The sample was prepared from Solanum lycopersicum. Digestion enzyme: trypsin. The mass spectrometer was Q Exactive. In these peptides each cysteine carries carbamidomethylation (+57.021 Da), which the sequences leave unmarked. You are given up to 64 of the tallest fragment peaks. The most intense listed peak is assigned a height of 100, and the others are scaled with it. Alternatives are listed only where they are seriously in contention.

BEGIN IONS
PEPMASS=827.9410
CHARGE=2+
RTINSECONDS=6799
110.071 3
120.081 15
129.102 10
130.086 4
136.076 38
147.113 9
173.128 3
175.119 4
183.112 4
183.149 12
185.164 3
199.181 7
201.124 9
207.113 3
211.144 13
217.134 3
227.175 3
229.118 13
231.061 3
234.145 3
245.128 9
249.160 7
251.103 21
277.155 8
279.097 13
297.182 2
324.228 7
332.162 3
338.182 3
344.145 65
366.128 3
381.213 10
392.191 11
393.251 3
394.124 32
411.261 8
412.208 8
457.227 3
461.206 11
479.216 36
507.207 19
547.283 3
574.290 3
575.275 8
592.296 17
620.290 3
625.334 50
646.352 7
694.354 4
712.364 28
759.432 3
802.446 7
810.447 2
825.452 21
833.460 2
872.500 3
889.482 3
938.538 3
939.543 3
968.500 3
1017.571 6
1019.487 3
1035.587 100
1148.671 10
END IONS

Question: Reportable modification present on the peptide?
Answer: No, none to report.

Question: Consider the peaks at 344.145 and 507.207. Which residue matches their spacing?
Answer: Subtraction gives 163.062, which matches the residue mass of tyrosine (Y) (163.063).

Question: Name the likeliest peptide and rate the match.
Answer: LDDYLPILSPFFSK (0.99)

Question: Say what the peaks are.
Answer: F immonium (120.08), y1-H2O (129.10), y1-NH3 (130.09), Y immonium (136.08), y1 (147.11), internal-LP-CO (183.15), internal-IL-CO (199.18), a2 (201.12), internal-LP (211.14), internal-PF-CO (217.13), internal-IL (227.18), b2 (229.12), internal-DD (231.06), y2 (234.15), internal-PF (245.13), internal-YL-CO (249.16), internal-DY-CO (251.10), internal-YL (277.16), internal-DY (279.10), internal-LPI (324.23), internal-SPF (332.16), b3 (344.15), y3 (381.21), internal-DDY (394.12), internal-PILS (411.26), a4 (479.22), b4 (507.21), a5 (592.30), b5 (620.29), y5 (625.33), y6-H2O (694.35), y6 (712.36), y7 (825.45), y8 (938.54), y8 isotope (939.54), y9-H2O (1017.57), y9 (1035.59), y10 (1148.67)

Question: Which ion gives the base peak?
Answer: The annotation at m/z 1035.587 is y9, which stands for the last 9 residues (PILSPFFSK), charge 1+.

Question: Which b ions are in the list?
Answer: b2, b3, b4 and b5.

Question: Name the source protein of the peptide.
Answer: Cytochrome P450 7719 (CYP77A19, A0A3Q7GL69), residues 230 to 243.